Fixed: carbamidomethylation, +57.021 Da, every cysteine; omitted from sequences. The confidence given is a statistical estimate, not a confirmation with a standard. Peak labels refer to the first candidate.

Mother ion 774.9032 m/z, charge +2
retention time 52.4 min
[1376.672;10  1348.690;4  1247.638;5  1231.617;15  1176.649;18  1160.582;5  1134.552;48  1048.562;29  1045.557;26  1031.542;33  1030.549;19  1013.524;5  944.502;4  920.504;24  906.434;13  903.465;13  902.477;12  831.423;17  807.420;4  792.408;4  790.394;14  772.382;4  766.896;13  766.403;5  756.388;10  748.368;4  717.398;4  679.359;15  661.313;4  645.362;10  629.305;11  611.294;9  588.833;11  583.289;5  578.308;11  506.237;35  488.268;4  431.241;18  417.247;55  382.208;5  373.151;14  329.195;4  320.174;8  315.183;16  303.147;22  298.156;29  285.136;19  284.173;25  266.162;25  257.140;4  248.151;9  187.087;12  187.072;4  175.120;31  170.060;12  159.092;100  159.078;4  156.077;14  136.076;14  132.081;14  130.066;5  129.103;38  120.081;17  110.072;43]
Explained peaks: 284.173 y(2); 431.241 y(3); 578.308 y(4); 679.359 y(5); 807.420 y(6); 920.504 y(7); 1048.562 y(8); 1176.649 y(9); 588.833 y(9)++; 717.398 y(11)++; 187.072 b(2); 373.151 b(3); 629.305 b(5); 129.103 y(1)-H2O; 266.162 y(2)-H2O; 790.394 y(6)-NH3; 1030.549 y(8)-H2O; 1031.542 y(8)-NH3; 611.294 b(5)-H2O; 1247.638 b(10)-H2O; 159.078 a(2); 257.140 int. FH-CO; 285.136 int. FH; 315.183 int. WK; 110.072 H immonium; 120.081 F immonium; 159.092 W immonium
Match: DAWKQLQTFFHK 99%
Mods: none; Calculated mass: 1547.7885 Da; Bond coverage: 10 of 11; Measured neutral mass: 1547.792 Da

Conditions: Taxonomy: Homo sapiens. Fragmentation was carried out by HCD.